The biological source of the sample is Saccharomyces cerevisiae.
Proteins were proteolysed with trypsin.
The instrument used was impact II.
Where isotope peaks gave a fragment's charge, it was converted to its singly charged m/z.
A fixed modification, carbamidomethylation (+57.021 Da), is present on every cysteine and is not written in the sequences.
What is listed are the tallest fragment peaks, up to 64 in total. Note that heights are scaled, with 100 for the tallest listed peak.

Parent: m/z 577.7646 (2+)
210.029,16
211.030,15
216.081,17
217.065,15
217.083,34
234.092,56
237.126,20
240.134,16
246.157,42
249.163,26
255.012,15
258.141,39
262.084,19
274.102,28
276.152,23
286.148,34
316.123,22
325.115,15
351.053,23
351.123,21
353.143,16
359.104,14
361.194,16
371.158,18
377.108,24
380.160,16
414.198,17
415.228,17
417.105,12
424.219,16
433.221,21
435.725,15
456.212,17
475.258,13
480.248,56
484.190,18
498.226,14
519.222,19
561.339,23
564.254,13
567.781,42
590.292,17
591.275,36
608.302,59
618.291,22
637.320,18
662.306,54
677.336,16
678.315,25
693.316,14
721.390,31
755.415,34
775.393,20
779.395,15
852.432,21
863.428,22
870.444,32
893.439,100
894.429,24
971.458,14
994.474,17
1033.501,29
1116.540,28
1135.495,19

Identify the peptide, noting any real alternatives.
CTDGLQGFEK (90%)

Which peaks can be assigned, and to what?
893.439 y(8) | 608.302 y(5) | 480.248 y(4) | 234.092 a(2) | 258.141 y(2)-H2O | 591.275 y(5)-NH3 | 721.390 y(6) | 274.102 int TDG | 377.108 b(3) | 276.152 y(2) | 262.084 b(2) | 414.198 int DGLQ | 994.474 y(9) | 590.292 y(5)-H2O | 361.194 y(6)(2+) | 359.104 b(3)-H2O

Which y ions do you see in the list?
y2, y4, y5, y6, y8 and y9.

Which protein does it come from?
Long-chain-fatty-acid--CoA ligase 2 (FAA2, P39518), residues 683 to 692.

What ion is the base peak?
m/z 893.439 is y(8): the last 8 residues (DGLQGFEK), charge 1+.

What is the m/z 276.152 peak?
The ion at m/z 276.152 is y(2), corresponding to the last 2 residues (EK), charge 1+.